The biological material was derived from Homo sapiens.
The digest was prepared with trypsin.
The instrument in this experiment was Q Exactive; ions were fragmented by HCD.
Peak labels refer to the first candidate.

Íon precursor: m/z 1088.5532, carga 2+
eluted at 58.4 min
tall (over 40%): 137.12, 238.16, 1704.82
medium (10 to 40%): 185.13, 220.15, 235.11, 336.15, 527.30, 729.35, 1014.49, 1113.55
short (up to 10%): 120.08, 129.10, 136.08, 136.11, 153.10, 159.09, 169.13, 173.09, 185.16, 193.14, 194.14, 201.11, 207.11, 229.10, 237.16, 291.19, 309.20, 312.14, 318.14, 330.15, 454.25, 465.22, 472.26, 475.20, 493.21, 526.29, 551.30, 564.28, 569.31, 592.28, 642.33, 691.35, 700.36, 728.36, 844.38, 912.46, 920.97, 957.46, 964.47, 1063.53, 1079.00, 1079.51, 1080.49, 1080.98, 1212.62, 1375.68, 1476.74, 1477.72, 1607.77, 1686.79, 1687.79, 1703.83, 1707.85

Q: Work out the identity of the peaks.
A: 185.13 = y1 +R(+10.01), 527.30 = y4 +GWV, 729.35 = y6 +SD, 844.38 = y7 +D, 957.46 = y8 +I, 1014.49 = y9 +G, 1113.55 = y10 +V, 1212.62 = y11 +V, 1375.68 = y12 +Y, 1476.74 = y13 +T, 1607.77 = y14 +M, 1704.82 = y15 +P, 920.97 = y16^2 +K(+8.01), 235.11 = b2 +YA, 336.15 = b3 +T, 472.26 = b4 +K(+8.01), 569.31 = b5 +P, 700.36 = b6 +M, 964.47 = b8 +TY, 1063.53 = b9 +V, 1687.79 = y15-NH3, 912.46 = y16-NH3^2, 318.14 = b3-H2O, 454.25 = b4-H2O, 207.11 = a2, 173.09 = internal-AT, 201.11 = internal-PM-CO, 220.15 = internal-TK(+8.01)-H2O, 229.10 = internal-PM, 238.16 = internal-TK(+8.01), 291.19 = internal-ATK(+8.01)-H2O, 309.20 = internal-ATK(+8.01), 312.14 = internal-PMT-H2O, 330.15 = internal-PMT, 493.21 = internal-PMTY, 592.28 = internal-PMTYV, 691.35 = internal-PMTYVV, 136.08 = Y immonium, 159.09 = W immonium

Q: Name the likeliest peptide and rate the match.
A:
#1 YATK(+8.01)PMTYVVGIDSDGWVR(+10.01) - 0.90

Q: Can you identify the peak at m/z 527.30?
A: m/z 527.30 represents y4, namely the last 4 residues (GWVR), charge 1+.

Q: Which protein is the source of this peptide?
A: DNA repair protein complementing XP-C cells (XPC, Q01831), residues 561 to 579.